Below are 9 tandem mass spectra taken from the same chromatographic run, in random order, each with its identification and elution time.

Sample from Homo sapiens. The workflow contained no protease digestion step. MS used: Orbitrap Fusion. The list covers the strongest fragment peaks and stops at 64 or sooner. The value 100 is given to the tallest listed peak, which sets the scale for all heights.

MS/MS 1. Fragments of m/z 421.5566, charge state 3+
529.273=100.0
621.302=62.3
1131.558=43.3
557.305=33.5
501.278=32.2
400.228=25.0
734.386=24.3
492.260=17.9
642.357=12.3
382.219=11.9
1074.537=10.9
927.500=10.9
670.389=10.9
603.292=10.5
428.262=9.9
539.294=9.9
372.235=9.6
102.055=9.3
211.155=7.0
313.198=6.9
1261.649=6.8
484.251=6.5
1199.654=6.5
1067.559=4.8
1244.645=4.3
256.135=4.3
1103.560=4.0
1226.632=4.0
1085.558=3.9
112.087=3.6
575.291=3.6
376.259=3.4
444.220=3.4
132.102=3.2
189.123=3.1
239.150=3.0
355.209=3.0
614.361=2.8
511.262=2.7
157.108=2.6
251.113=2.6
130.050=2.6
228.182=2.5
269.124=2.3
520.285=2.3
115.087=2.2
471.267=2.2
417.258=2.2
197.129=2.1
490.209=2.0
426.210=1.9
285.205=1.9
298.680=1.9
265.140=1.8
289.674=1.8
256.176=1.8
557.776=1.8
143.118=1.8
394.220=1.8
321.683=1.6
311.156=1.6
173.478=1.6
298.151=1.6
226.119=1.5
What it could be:
  RVGSEIERM(ox)GL (prob. 99%)
Interpreted peaks:
132.10	y1
189.12	y2
492.26	y4
621.30	y5
311.16	y5²⁺
734.39	y6
256.18	b2
313.20	b3
400.23	b4
529.27	b5
265.14	b5²⁺
642.36	b6
321.68	b6²⁺
927.50	b8
1074.54	b9
1131.56	b10
428.26	y4-CH4SO
557.31	y5-CH4SO
603.29	y5-H2O
670.39	y6-CH4SO
239.15	b2-NH3
382.22	b4-H2O
511.26	b5-H2O
256.14	b5-H2O²⁺
1067.56	b10-CH4SO
228.18	a2
285.21	a3
372.24	a4
501.28	a5
614.36	a6
1103.56	a10
490.21	internal ERM(ox)G
102.06	immonium E
112.09	immonium R-NH3
Retention time: 37.9 min

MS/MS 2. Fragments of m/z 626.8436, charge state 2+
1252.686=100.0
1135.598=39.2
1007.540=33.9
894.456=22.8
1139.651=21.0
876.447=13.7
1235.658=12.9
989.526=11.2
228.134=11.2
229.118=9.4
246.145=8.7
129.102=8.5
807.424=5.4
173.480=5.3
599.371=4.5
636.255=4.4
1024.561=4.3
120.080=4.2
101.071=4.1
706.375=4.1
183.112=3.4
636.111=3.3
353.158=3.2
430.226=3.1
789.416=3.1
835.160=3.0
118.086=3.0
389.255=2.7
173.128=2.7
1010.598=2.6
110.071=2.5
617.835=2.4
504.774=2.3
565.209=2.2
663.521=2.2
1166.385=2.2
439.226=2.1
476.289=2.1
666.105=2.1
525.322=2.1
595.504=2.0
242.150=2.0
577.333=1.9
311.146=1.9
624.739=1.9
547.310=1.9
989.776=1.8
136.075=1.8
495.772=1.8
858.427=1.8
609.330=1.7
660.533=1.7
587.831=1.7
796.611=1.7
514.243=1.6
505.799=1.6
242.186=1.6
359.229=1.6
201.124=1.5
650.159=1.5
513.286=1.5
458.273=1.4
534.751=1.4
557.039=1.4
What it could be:
  KLFSTETSLQV (prob. 99%)
Interpreted peaks:
118.09	y1
246.15	y2
359.23	y3
547.31	y5
242.19	b2
389.26	b3
476.29	b4
577.33	b5
706.38	b6
807.42	b7
894.46	b8
1007.54	b9
1135.60	b10
228.13	y2-H2O
229.12	y2-NH3
458.27	b4-H2O
789.42	b7-H2O
876.45	b8-H2O
989.53	b9-H2O
617.84	prec-H2O²⁺
1252.69	prec
173.13	internal SL-CO
183.11	internal SL-H2O
201.12	internal SL
242.15	internal LQ
101.07	immonium Q
120.08	immonium F
Retention time: 67.6 min

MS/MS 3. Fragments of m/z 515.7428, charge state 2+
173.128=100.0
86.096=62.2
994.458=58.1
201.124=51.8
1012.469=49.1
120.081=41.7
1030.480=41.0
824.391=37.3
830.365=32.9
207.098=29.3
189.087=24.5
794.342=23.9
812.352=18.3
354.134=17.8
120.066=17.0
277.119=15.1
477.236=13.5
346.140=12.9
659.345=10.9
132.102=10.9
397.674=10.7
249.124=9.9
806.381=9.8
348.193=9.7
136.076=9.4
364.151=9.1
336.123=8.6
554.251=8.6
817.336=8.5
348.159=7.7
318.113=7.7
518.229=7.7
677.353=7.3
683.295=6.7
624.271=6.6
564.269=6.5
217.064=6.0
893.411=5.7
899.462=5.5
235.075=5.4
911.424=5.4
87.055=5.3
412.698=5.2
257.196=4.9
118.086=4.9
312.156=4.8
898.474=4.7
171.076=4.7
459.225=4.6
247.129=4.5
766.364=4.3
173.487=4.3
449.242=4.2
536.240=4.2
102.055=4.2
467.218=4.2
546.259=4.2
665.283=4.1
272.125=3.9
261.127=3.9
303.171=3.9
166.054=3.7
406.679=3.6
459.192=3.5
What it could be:
  SLFESIM(ox)ST (prob. 99%)
Interpreted peaks:
120.07	y1
207.10	y2
354.13	y3
467.22	y4
554.25	y5
683.30	y6
830.37	y7
201.12	b2
348.19	b3
477.24	b4
564.27	b5
677.35	b6
824.39	b7
911.42	b8
102.06	y1-H2O
189.09	y2-H2O
336.12	y3-H2O
536.24	y5-H2O
665.28	y6-H2O
766.36	y7-CH4SO
812.35	y7-H2O
459.23	b4-H2O
546.26	b5-H2O
659.35	b6-H2O
806.38	b7-H2O
893.41	b8-H2O
173.13	a2
449.24	a4
1030.48	prec
217.06	internal M(ox)S-H2O
235.08	internal M(ox)S
249.12	internal FE-CO
261.13	internal IM(ox)
277.12	internal FE
346.14	internal FES-H2O
348.16	internal SIM(ox)
364.15	internal FES
86.10	immonium L/I
120.08	immonium F
Retention time: 76.6 min

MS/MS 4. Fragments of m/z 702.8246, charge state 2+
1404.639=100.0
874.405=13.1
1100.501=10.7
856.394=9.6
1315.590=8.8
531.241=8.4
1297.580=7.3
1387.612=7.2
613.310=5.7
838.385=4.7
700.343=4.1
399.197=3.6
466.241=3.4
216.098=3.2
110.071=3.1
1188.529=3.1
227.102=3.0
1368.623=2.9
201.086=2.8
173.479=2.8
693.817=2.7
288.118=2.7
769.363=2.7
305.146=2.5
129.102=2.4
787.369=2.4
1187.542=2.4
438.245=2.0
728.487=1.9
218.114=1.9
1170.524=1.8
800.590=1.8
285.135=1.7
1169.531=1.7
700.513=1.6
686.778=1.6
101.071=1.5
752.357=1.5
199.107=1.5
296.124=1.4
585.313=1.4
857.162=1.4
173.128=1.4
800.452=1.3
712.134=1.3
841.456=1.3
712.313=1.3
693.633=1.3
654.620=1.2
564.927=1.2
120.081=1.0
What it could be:
  SLQHFSSSPESQA (prob. 99%)
Interpreted peaks:
218.11	y2
305.15	y3
531.24	y5
466.24	b4
613.31	b5
700.34	b6
787.37	b7
874.41	b8
1100.50	b10
1187.54	b11
1315.59	b12
201.09	y2-NH3
288.12	y3-NH3
769.36	b7-H2O
856.39	b8-H2O
1169.53	b11-H2O
1297.58	b12-H2O
173.13	a2
438.25	a4
585.31	a5
693.82	prec-H2O²⁺
1404.64	prec
101.07	immonium Q
110.07	immonium H
120.08	immonium F
Retention time: 36.5 min

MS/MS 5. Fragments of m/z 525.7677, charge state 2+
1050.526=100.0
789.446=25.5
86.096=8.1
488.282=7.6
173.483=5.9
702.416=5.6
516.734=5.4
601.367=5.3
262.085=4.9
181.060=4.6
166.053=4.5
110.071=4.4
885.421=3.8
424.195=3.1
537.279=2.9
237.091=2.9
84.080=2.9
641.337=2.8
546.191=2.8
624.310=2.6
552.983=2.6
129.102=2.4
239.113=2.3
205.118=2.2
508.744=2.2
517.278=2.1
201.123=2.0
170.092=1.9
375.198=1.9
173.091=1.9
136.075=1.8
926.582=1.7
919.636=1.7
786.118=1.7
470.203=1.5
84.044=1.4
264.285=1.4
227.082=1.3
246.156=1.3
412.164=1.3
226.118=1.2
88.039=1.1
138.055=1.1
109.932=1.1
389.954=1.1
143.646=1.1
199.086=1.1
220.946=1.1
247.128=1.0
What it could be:
  NM(ox)STLLERA (prob. 99%)
Interpreted peaks:
246.16	y2
375.20	y3
488.28	y4
601.37	y5
702.42	y6
789.45	y7
262.09	b2
1050.53	prec
84.04	immonium E-H2O
86.10	immonium L/I
Retention time: 39.4 min

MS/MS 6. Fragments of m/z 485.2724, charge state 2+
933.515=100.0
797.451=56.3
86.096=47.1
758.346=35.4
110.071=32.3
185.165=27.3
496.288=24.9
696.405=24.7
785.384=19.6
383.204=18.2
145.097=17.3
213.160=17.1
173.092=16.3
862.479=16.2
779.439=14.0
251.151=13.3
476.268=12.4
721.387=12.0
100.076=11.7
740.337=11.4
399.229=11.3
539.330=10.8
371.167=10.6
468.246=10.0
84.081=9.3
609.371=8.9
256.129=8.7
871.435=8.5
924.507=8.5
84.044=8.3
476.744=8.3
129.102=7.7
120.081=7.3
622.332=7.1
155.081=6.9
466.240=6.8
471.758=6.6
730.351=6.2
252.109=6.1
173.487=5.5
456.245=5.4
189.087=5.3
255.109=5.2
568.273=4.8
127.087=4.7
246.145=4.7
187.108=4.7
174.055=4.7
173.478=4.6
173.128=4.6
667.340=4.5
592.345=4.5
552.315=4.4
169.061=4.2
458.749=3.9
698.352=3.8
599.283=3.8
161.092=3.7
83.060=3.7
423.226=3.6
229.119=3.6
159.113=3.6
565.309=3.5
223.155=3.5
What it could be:
  ATTSIIHLN (prob. 99%)
Interpreted peaks:
246.15	y2
383.20	y3
496.29	y4
609.37	y5
696.41	y6
797.45	y7
399.23	y7²⁺
173.09	b2
229.12	y2-NH3
592.35	y5-NH3
779.44	y7-H2O
155.08	b2-H2O
256.13	b3-H2O
456.25	b5-H2O
145.10	a2
476.27	prec-H2O²⁺
86.10	immonium L/I
110.07	immonium H
Retention time: 56.7 min

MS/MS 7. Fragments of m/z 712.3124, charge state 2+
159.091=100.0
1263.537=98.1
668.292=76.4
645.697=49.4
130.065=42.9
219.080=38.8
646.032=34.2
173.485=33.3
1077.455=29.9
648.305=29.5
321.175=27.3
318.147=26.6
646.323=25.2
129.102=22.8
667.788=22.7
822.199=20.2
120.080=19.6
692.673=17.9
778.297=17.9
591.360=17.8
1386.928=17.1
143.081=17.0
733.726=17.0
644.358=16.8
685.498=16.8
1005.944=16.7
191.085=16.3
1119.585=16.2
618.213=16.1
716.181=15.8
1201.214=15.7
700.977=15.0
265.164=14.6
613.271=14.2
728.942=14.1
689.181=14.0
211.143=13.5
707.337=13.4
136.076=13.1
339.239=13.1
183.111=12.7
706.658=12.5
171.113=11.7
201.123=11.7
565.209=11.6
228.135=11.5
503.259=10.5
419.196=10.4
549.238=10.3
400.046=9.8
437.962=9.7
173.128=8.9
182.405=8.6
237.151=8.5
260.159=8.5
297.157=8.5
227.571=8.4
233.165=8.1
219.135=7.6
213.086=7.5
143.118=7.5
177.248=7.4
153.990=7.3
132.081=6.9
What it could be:
  SMVTNLDDSNWAA (prob. 99%)
Interpreted peaks:
778.30	y7
219.08	b2
318.15	b3
419.20	b4
646.32	b6
1077.46	b10
1263.54	b11
143.08	y2-H2O
191.09	a2
159.09	immonium W
Retention time: 80.2 min

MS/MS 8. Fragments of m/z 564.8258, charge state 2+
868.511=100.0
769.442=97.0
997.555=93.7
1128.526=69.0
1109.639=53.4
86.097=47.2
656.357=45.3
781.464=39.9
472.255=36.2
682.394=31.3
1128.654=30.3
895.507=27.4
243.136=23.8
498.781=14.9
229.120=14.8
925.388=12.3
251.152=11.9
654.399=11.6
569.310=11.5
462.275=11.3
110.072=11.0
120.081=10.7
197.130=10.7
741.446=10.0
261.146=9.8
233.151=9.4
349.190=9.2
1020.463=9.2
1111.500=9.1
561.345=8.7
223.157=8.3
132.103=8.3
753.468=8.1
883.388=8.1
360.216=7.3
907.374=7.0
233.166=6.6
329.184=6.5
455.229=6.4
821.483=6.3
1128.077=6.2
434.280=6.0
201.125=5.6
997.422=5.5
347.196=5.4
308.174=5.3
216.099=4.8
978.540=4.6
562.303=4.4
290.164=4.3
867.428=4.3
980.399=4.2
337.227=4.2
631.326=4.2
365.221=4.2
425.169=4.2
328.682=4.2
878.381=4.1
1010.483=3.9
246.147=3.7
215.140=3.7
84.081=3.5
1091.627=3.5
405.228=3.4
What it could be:
  HVAPPPGIVEI (prob. 99%)
Interpreted peaks:
132.10	y1
261.15	y2
360.22	y3
821.48	y8
308.17	b3
405.23	b4
656.36	b7
328.68	b7²⁺
769.44	b8
868.51	b9
997.56	b10
243.14	y2-H2O
290.16	b3-H2O
741.45	a8
1128.65	prec
201.13	internal VE-CO
229.12	internal VE
349.19	internal PPPG
365.22	internal VAPP
462.28	internal PPPGI
561.35	internal PPPGIV
86.10	immonium L/I
110.07	immonium H
Probably mixed in: RLSDPIVNTL/2 at m/z 564.33, with y2 233.15, y3 347.20, b4 472.26, b5 569.31, b6 682.39, b7 781.46, b8 895.51
Retention time: 66.9 min

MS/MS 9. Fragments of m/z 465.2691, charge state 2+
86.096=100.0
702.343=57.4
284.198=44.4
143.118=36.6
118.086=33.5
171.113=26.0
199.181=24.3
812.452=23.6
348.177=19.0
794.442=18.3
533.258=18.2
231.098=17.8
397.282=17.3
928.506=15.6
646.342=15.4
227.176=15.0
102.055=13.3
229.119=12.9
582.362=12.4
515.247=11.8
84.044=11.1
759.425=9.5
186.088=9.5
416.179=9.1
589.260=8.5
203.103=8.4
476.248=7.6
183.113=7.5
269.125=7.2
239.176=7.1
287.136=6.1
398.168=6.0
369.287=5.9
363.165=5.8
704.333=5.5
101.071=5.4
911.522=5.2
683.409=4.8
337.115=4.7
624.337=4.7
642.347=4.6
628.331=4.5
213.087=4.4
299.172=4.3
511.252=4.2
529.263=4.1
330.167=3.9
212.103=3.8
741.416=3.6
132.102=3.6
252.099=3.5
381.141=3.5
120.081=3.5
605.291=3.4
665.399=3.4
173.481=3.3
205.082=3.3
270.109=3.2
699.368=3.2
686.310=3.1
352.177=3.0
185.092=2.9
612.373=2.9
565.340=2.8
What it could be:
  GLLIGQTEV (prob. 99%)
Interpreted peaks:
118.09	y1
348.18	y3
533.26	y5
646.34	y6
759.43	y7
171.11	b2
284.20	b3
397.28	b4
582.36	b6
683.41	b7
812.45	b8
229.12	y2-H2O
330.17	y3-H2O
515.25	y5-H2O
628.33	y6-H2O
741.42	y7-H2O
565.34	b6-NH3
665.40	b7-H2O
794.44	b8-H2O
143.12	a2
369.29	a4
186.09	internal GQ
199.18	internal LL-CO
203.10	internal TE-CO
213.09	internal TE-H2O
227.18	internal LL
231.10	internal TE
269.13	internal GQT-H2O
287.14	internal GQT
299.17	internal IGQ
416.18	internal GQTE
84.04	immonium E-H2O
86.10	immonium L/I
101.07	immonium Q
102.06	immonium E
Retention time: 77.9 min